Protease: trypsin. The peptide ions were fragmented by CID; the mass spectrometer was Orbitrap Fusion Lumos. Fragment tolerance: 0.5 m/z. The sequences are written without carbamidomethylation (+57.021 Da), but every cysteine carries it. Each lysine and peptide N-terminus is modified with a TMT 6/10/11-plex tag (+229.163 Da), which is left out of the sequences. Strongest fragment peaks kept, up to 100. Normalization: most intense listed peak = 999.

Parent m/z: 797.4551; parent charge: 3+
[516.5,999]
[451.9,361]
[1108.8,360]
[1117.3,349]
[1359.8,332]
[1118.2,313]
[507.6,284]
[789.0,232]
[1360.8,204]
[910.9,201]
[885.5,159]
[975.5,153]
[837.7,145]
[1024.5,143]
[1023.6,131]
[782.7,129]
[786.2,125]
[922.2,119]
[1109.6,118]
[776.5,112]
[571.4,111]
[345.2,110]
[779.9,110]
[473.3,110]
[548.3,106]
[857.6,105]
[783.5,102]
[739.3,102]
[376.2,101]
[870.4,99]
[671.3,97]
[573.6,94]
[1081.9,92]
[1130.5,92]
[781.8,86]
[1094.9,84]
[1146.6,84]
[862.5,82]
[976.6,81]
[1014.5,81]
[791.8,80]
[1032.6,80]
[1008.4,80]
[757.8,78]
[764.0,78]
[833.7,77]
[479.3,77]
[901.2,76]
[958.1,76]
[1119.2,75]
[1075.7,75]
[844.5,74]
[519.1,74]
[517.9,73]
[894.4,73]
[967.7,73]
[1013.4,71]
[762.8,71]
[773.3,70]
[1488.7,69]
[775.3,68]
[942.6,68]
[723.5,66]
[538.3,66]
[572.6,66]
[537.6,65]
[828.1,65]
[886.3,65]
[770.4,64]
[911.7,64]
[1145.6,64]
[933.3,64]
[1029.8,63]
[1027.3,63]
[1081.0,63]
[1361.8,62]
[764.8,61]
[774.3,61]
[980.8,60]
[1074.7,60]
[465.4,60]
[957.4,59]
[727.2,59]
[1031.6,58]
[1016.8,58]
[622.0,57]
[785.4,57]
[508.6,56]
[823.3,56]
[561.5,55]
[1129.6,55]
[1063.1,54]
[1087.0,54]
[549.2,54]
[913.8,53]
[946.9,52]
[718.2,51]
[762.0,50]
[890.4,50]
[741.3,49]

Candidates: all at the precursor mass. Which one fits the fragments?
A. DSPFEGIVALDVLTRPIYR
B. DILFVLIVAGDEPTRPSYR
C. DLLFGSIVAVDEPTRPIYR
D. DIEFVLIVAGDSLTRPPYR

Candidate C, DLLFGSIVAVDEPTRPIYR.

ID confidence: firm, 99%
Marked peaks: 345.2 b1, 451.9 y7++, 516.5 y8++, 548.3 y4, 571.4 b3, 573.6 b9++, 671.3 b11-H2O++, 791.8 p-H2O+++, 862.5 b6, 885.5 y7-NH3, 886.3 y7-NH3 13C, 910.9 y16++, 922.2 b15++, 975.5 b7, 976.6 b7 13C, 1014.5 y8-NH3 or y18-H2O++, 1023.6 y18++, 1031.6 y8, 1074.7 b8, 1108.8 b18++, 1145.6 b9, 1146.6 y9, 1359.8 b11, 1360.8 b11 13C